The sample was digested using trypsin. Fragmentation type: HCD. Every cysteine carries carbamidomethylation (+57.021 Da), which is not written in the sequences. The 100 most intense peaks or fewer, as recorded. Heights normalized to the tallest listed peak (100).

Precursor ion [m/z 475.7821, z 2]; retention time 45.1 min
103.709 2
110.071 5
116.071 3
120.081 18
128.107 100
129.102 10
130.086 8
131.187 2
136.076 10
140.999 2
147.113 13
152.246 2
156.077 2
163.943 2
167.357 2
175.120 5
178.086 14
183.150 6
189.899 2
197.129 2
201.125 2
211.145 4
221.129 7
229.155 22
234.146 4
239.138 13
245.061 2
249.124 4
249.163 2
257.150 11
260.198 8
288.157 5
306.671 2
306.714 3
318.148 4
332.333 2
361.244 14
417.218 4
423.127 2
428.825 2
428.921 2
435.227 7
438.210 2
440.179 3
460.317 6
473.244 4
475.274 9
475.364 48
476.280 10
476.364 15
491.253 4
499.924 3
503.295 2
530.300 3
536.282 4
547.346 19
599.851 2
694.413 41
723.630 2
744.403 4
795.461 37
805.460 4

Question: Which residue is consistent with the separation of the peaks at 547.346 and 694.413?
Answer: gap=147.067; residue=phenylalanine (F); residue mass=147.068

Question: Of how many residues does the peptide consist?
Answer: A total of 8 residues.

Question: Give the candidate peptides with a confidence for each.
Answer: [Acetyl]-LTFSVTLK, probability 99%

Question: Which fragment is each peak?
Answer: immonium F = 120.08; a1 = 128.11; y1-H2O = 129.10; y1-NH3 = 130.09; y1 = 147.11; internal VT = 201.13; internal TF-CO = 221.13; a2 = 229.16; b2-H2O = 239.14; internal TF = 249.12; b2 = 257.15; y2 = 260.20; internal SVT = 288.16; y3 = 361.24; internal TFSV = 435.23; y4 = 460.32; b4-H2O = 473.24; b4 = 491.25; y5 = 547.35; y6 = 694.41; y7 = 795.46